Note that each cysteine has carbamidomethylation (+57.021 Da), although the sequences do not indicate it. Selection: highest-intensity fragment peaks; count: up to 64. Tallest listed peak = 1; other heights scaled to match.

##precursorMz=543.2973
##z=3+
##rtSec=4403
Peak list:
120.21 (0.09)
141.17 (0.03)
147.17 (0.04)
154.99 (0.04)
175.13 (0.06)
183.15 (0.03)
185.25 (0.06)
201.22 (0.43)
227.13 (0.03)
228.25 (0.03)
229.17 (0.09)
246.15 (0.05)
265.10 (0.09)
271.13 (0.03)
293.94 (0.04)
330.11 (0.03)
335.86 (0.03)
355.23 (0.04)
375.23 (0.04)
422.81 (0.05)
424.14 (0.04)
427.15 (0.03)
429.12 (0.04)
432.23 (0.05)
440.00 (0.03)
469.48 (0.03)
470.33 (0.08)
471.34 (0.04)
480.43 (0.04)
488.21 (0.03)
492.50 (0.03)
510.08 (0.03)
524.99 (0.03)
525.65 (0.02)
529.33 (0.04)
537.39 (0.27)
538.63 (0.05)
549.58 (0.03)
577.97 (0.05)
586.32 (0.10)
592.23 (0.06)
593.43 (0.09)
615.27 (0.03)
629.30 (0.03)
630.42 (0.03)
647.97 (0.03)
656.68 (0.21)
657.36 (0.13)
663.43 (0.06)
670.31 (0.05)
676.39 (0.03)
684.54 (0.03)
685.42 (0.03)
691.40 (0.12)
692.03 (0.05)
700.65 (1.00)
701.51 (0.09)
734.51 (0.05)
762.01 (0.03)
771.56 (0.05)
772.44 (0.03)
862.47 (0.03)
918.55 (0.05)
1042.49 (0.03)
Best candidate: DLSGTLRDLAGPGLSR (secure)
Formula: C68H118N22O24; Monoisotopic mass: 1626.8689 Da; Precursor error: +0.7 ppm; Intensity explained: 58%; Cleavages seen: 9 of 15; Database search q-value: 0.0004; Neutral mass: 1626.870 Da; Order not fixed by the main ion series: D1-L2, G4-T5, L6-L9, L14-S15
Fragment assignments: y1 at 175.13, a2 at 201.22, b2 at 229.17, y5(2+) at 265.10, b4-H2O at 355.23, y3 at 375.23, y4 at 432.23, y5 at 529.33, p-H2O(3+) at 537.39, y11(2+) at 577.97, y6 at 586.32, y13(2+) at 656.68, y7 at 657.36, y14-H2O(2+) at 691.40, y14(2+) at 700.65, b10 at 1042.49

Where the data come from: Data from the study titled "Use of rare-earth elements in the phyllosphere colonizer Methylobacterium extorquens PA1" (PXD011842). Species: Methylorubrum extorquens PA1. The study examines how rare-earth elements such as La3+ regulate methanol dehydrogenases and other proteins in the phyllosphere bacterium Methylobacterium extorquens PA1. Proteomes of bacteria recovered from Arabidopsis thaliana leaves (in planta) were compared with those of bacteria grown on plates, and La3+-regulated proteins were identified in defined media. Recorded for this sample: strain: PA1; material: bacterial cells; setting: in planta (Arabidopsis thaliana phyllosphere). Protein digestion was performed with trypsin. The peptide ions were fragmented by HCD; the mass spectrometer was Orbitrap Fusion. The fragment scans are low resolution (about ±0.5 m/z).